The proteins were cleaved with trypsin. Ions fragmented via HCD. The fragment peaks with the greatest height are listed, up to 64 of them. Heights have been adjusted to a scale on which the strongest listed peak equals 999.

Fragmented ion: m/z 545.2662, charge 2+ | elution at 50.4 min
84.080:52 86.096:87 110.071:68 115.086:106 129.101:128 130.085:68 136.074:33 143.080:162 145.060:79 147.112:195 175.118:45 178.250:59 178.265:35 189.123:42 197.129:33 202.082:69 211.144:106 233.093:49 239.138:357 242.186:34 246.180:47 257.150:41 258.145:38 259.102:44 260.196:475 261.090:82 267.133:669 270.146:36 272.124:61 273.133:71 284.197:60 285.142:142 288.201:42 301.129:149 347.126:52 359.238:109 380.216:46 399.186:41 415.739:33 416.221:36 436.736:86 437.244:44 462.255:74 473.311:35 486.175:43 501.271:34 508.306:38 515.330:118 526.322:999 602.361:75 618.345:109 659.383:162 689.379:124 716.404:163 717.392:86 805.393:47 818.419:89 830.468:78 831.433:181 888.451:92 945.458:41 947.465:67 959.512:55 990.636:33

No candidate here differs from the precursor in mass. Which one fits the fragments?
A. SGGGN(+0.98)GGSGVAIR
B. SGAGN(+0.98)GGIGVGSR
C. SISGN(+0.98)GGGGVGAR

It is A, SGGGN(+0.98)GGSGVAIR. b and y ions with a match: 13 for A, 3 for B and 1 for C.

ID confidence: 0.99
Ion assignments: y_9+ = 831.433; y_8+ = 716.404; y_7+ = 659.383; y_5+ = 515.330; y_3+ = 359.238; y_10+ = 888.451; imm(L/I) = 86.096; b_2+ = 145.060; y_6+ = 602.361; b_3+ = 202.082; y_1+ = 175.118; b_4+ = 259.102; y_2+ = 288.201; y_9++ = 416.221